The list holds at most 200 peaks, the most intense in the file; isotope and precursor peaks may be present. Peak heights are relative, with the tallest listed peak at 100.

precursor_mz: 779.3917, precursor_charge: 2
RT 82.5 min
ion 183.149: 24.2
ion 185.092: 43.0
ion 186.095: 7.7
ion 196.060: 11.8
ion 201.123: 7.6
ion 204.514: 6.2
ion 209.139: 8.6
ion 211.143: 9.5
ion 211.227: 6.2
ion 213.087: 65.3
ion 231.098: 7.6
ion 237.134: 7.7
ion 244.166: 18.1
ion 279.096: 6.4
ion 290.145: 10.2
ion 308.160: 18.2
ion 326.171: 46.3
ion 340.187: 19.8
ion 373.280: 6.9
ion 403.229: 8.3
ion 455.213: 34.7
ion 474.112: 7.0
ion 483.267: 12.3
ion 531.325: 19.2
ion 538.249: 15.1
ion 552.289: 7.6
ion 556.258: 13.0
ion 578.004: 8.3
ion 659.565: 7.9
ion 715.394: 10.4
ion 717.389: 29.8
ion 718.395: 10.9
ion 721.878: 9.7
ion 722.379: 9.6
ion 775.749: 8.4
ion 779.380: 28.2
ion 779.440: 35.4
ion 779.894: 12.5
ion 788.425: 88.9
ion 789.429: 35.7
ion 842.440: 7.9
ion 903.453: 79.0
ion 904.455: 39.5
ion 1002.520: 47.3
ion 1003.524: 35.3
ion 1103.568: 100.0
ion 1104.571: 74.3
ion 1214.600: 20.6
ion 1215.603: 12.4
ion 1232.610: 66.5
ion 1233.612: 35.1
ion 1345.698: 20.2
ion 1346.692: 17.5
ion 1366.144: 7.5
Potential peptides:
1. DPLETVDAGEKIDR (99%)
Chemical formula: C65H108N18O26 | Theoretical neutral mass: 1556.7682 Da | Mass error: +0.4 ppm | Cleavages seen: 11 of 13 | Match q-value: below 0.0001 | Protein's organism: Chlorobaculum tepidum | Precursor neutral mass: 1556.769 Da | Residues the ladder does not order: G9-E10, D13-R14
Peak identities:
m/z 183.15: internal PL-CO
m/z 185.09: a2
m/z 186.10: a2 M+1
m/z 201.12: internal TV
m/z 211.14: internal PL
m/z 213.09: b2
m/z 231.10: internal ET
m/z 290.15: y2
m/z 308.16: b3-H2O
m/z 326.17: b3
m/z 340.19: internal PLE
m/z 403.23: y3
m/z 455.21: b4
m/z 531.33: y4
m/z 538.25: b5-H2O
m/z 552.29: y10++
m/z 556.26: b5
m/z 717.39: y6
m/z 718.40: y6 M+1
m/z 721.88: y13++
m/z 722.38: y13++ M+1
m/z 788.43: y7
m/z 789.43: y7 M+1
m/z 903.45: y8
m/z 904.46: y8 M+1
m/z 1002.52: y9
m/z 1003.52: y9 M+1
m/z 1103.57: y10
m/z 1104.57: y10 M+1
m/z 1214.60: y11-H2O
m/z 1215.60: y11-H2O M+1
m/z 1232.61: y11
m/z 1233.61: y11 M+1
m/z 1345.70: y12
m/z 1346.69: y12 M+1

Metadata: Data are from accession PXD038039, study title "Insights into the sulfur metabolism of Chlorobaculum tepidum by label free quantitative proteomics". Sample organism: Chlorobaculum tepidum TLS. The sample: material: whole cell lysate; time: 20 hours post incubation. enzyme=trypsin. The technique used to fragment the peptides was HCD.